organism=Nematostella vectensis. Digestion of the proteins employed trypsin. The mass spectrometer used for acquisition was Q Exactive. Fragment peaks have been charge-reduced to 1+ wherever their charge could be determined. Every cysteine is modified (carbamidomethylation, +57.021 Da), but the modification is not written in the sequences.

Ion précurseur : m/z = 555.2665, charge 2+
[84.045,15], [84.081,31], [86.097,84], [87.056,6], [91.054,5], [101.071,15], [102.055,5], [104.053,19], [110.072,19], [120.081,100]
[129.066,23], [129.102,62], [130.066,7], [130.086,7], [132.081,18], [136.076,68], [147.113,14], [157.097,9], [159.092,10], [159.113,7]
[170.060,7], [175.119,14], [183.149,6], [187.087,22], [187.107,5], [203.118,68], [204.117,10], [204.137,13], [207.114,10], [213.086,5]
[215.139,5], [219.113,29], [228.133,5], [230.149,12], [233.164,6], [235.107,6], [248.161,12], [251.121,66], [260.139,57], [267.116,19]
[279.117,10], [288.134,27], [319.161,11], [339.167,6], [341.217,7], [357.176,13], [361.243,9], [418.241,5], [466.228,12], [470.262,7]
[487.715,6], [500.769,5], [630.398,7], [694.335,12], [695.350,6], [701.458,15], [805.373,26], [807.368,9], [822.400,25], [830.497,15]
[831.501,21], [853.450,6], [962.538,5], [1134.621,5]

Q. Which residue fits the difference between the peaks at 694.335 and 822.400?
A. The gap amounts to 128.065; the matching residue is glutamine (Q) at residue mass 128.059.

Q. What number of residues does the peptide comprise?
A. The peptide has 9 residues.

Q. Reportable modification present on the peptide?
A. No, none.

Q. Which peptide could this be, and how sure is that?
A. TWQDIFDGK
Conf.: firm
Runners-up: nothing close

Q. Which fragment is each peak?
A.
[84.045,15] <immonium Q-NH3>, [84.081,31] <immonium K-NH3>, [86.097,84] <immonium L/I>, [87.056,6] <?>, [91.054,5] <?>, [101.071,15] <immonium Q>, [102.055,5] <?>, [104.053,19] <?>, [110.072,19] <?>, [120.081,100] <immonium F>
[129.066,23] <?>, [129.102,62] <y1-H2O>, [130.066,7] <?>, [130.086,7] <y1-NH3>, [132.081,18] <?>, [136.076,68] <?>, [147.113,14] <y1>, [157.097,9] <?>, [159.092,10] <immonium W>, [159.113,7] <?>
[170.060,7] <?>, [175.119,14] <?>, [183.149,6] <?>, [187.087,22] <?>, [187.107,5] <y2-NH3>, [203.118,68] <?>, [204.117,10] <?>, [204.137,13] <y2>, [207.114,10] <?>, [213.086,5] <?>
[215.139,5] <?>, [219.113,29] <?>, [228.133,5] <?>, [230.149,12] <?>, [233.164,6] <?>, [235.107,6] <?>, [248.161,12] <?>, [251.121,66] <?>, [260.139,57] <a2>, [267.116,19] <?>
[279.117,10] <?>, [288.134,27] <b2>, [319.161,11] <y3>, [339.167,6] <?>, [341.217,7] <?>, [357.176,13] <QDI internal>, [361.243,9] <?>, [418.241,5] <?>, [466.228,12] <y4>, [470.262,7] <?>
[487.715,6] <?>, [500.769,5] <?>, [630.398,7] <?>, [694.335,12] <y6>, [695.350,6] <?>, [701.458,15] <?>, [805.373,26] <y7-NH3>, [807.368,9] <?>, [822.400,25] <y7>, [830.497,15] <?>
[831.501,21] <?>, [853.450,6] <?>, [962.538,5] <?>, [1134.621,5] <?>

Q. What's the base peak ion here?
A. m/z 120.081 corresponds to immonium F, i.e. the immonium ion of phenylalanine.

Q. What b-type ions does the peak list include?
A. b2.

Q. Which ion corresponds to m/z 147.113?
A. m/z 147.113 is due to y1, that is, the last residue (K), charge 1+.

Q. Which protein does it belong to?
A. ADF-H domain-containing protein (NEMVEDRAFT_v1g223980, A7T8Z0), residues 15 to 23.